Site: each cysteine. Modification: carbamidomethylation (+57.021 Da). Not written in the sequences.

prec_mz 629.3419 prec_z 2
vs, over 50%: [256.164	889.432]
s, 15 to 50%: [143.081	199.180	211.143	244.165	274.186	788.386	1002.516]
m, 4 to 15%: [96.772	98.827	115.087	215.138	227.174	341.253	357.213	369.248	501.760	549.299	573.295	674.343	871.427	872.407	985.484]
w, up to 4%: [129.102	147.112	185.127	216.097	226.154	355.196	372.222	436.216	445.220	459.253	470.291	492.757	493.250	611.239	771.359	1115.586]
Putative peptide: AALITNTNSQPK (confidence 99%)
Molecular formula: C53H92N16O19
Intensity explained: 89%
Cleavages seen: 10 of 11
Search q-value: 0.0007
Precursor neutral mass: 1256.669 Da
Cleavage: one end was not made by the enzyme
Assignments: 147.112 [y1 +K], 244.165 [y2 +P], 372.222 [y3 +Q], 459.253 [y4 +S], 573.295 [y5 +N], 674.343 [y6 +T], 788.386 [y7 +N], 889.432 [y8 +T], 445.220 [y8++], 1002.516 [y9 +I], 501.760 [y9++], 143.081 [b2 +AA], 256.164 [b3 +L], 369.248 [b4 +I], 470.291 [b5 +T], 129.102 [y1-H2O], 226.154 [y2-H2O], 355.196 [y3-NH3], 771.359 [y7-NH3], 871.427 [y8-H2O], 872.407 [y8-NH3], 436.216 [y8-H2O++], 985.484 [y9-NH3], 492.757 [y9-H2O++], 493.250 [y9-NH3++], 549.299 [y10-H2O++], 115.087 [a2], 341.253 [a4], 185.127 [int AL], 199.180 [int LI-CO], 215.138 [int IT], 216.097 [int TN], 227.174 [int LI]

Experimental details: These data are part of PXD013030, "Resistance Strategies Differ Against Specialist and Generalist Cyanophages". Recorded for this sample: organism: Synechococcus; treatment: cyanophage infection. Proteolysis was carried out with trypsin. Peptides were fragmented with HCD and the spectra were recorded on Q Exactive.